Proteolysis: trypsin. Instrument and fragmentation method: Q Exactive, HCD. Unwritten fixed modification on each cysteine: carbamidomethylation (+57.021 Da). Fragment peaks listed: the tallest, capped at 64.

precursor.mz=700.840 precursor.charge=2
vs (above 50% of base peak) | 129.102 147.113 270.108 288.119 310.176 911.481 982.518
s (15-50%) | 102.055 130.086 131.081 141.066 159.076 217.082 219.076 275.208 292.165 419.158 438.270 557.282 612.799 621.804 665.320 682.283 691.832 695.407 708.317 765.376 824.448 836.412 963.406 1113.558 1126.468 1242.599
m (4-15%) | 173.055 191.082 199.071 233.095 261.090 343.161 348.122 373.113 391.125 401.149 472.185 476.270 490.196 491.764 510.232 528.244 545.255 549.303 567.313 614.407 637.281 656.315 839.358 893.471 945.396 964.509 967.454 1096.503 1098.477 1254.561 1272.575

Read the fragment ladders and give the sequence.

The neutral mass is 1399.665 Da for the 2+ precursor at m/z 700.840.

y series, read from the C-terminus, starting from water plus a proton (19.018):
y1 147.113: +128.095 = K
y2 275.208: +128.095 = K
y3 438.270: +163.062 = Y
y4 567.313: +129.043 = E
y5 695.407: +128.094 = K
y6 824.448: +129.041 = E
y7 911.481: +87.033 = S
y8 982.518: +71.037 = A
y9 1113.558: +131.040 = M
y10 1242.599: +129.041 = E
Step from the last y ion to MH+: 158.07 = possibly A + S, or G + T

From the N-terminus, the b series, with one proton (1.007) as its origin:
b2 159.076: +158.069 = possibly A + S, or G + T
b3 288.119: +129.043 = E
b4 419.158: +131.039 = M
b5 490.196: +71.038 = A
b ion 963.406: +473.210 = a gap of unknown composition
b ion 1126.468: +163.062 = Y
b ion 1254.561: +128.093 = K
Spacing between the final b ion and MH+ minus water: 128.10 = K

What the steps support is [gap 158.069]EMASEKEYKK; they leave the rest open.

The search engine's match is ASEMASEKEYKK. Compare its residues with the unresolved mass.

AS accounts for the 158.069 gap (calc. 158.069).
Total: 1399.665 Da calculated, 1399.665 Da from the precursor.

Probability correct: 99%
Fragment assignments: 102.06 = immonium E, 129.10 = y1-H2O, 130.09 = y1-NH3, 131.08 = a2, 141.07 = b2-H2O, 147.11 = y1, 159.08 = b2, 199.07 = internal SE-H2O, 217.08 = internal SE, 233.10 = internal EM-CO, 261.09 = internal EM, 270.11 = b3-H2O, 275.21 = y2, 288.12 = b3, 292.17 = internal YK, 348.12 = internal SEM, 401.15 = b4-H2O, 419.16 = b4, 438.27 = y3, 472.19 = b5-H2O, 490.20 = b5, 491.76 = y8++, 549.30 = y4-H2O, 557.28 = y9++, 567.31 = y4, 612.80 = y10-H2O++, 621.80 = y10++, 656.32 = y11-H2O++, 665.32 = y11++, 691.83 = prec-H2O++, 695.41 = y5, 824.45 = y6, 893.47 = y7-H2O, 911.48 = y7, 945.40 = b9-H2O, 963.41 = b9, 964.51 = y8-H2O, 982.52 = y8, 1098.48 = a10, 1113.56 = y9, 1126.47 = b10, 1242.60 = y10, 1254.56 = b11